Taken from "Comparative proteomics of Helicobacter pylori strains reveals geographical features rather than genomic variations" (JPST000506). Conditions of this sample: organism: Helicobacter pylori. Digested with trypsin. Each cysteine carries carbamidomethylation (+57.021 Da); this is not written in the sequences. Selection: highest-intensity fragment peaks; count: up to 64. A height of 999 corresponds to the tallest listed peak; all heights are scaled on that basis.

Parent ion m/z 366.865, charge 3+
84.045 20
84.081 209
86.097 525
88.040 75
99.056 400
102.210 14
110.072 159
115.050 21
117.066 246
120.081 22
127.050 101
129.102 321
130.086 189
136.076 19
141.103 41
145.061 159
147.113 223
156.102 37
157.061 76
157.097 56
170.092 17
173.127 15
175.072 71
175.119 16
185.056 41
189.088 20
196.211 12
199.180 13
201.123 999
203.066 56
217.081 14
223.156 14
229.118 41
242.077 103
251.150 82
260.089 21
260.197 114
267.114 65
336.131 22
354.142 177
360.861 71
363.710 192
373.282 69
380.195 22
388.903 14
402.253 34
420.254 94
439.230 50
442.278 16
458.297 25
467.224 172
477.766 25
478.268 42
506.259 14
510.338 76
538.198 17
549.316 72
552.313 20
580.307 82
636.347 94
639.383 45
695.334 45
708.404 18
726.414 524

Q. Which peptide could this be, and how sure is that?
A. GSDISEHLLK
Confidence in the match: very strong

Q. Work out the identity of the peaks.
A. 201.123 [IS internal] | 86.097 [immonium L/I] | 726.414 [y6] | 129.102 [y1-H2O] | 117.066 [a2] | 147.113 [y1] | 84.081 [immonium K-NH3] | 363.710 [y6++] | 130.086 [y1-NH3] | 354.142 [SEH internal] | 467.224 [ISEH internal] | 110.072 [immonium H] | 145.061 [b2] | 260.197 [y2] | 242.077 [b3-H2O] | 127.050 [b2-H2O] | 420.254 [y7++] | 251.150 [HL internal] | 510.338 [y4] | 88.040 [immonium D] | 175.072 [SD-CO internal] | 360.861 [p-H2O+++] | 373.282 [y3] | 203.066 [SD internal] | 639.383 [y5] | 229.118 [DI internal] | 185.056 [SD-H2O internal] | 477.766 [y8++] | 380.195 [EHL internal] | 336.131 [SEH-H2O internal] | 260.089 [b3] | 189.088 [SE-CO internal] | 84.045 [immonium E-H2O] | 708.404 [y6-H2O] | 173.127 [IS-CO internal] | 217.081 [SE internal] | 223.156 [HL-CO internal]

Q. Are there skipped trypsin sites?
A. None present.

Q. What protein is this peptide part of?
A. L-glutamate gamma-semialdehyde dehydrogenase (F7218_02085, A0A7K1NZN3, Helicobacter pylori), residues 700 to 709; the same sequence is also encoded elsewhere (other genes: 35).

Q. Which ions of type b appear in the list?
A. b2 and b3.